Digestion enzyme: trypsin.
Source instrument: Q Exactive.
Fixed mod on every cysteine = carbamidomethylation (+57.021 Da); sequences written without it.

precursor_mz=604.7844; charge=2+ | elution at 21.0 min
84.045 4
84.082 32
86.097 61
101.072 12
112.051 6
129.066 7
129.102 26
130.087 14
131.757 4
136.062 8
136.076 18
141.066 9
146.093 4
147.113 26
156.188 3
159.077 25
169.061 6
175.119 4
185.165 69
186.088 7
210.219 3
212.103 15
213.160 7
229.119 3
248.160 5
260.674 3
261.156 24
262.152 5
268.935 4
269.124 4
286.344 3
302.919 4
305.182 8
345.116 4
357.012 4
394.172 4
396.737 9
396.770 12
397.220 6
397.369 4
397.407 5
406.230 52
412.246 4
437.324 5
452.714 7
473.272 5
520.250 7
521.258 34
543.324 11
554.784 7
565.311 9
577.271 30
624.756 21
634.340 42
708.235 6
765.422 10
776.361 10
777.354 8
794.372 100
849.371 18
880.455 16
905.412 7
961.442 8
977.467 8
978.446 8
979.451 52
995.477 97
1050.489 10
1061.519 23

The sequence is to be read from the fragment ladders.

Since the precursor at m/z 604.7844 has charge 2+, its neutral mass is 1207.554 Da.

The y ladder begins at 19.018 (water plus a proton) and is read from the C-terminus:
y1 147.113: +128.095 = K
y2 248.160: +101.047 = T
y3 305.182: +57.022 = G
y4 406.230: +101.048 = T
y5 521.258: +115.028 = D
y6 634.340: +113.082 = L/I
y7 794.372: +160.032 = C(+57.02)
y9 979.451: +185.079 = perhaps A + N, or G + Q (order unknown)
y10 1050.489: +71.038 = A
From the last y ion to the whole peptide (MH+): 158.07 = perhaps A + S, or G + T (order unknown)

These singly charged ions give only part of the sequence: <158.07>A<185.079>CLDTGTK. L stands for leucine or isoleucine, which have the same mass.

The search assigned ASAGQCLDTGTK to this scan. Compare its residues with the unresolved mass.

158.07 = AS (calculated 158.069)
185.079 = GQ (calculated 185.080)
Peptide mass: 1207.550 Da (calculated).

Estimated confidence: 0.99
Fragment assignments:
Imm-Q-NH3	84.05
Imm-K-NH3	84.08
Imm-L/I	86.10
Imm-Q	101.07
internal AG	129.07
y1-H2O	129.10
y1-NH3	130.09
b2-H2O	141.07
y1	147.11
b2	159.08
internal GQ	186.09
b3-H2O	212.10
internal LD	229.12
y2	248.16
b4-H2O	269.12
y3	305.18
y4	406.23
y8-H2O++	452.71
y5	521.26
y6	634.34
y7-H2O	776.36
y7	794.37
y8-NH3	905.41
y9-H2O	961.44
y9	979.45
y10	1050.49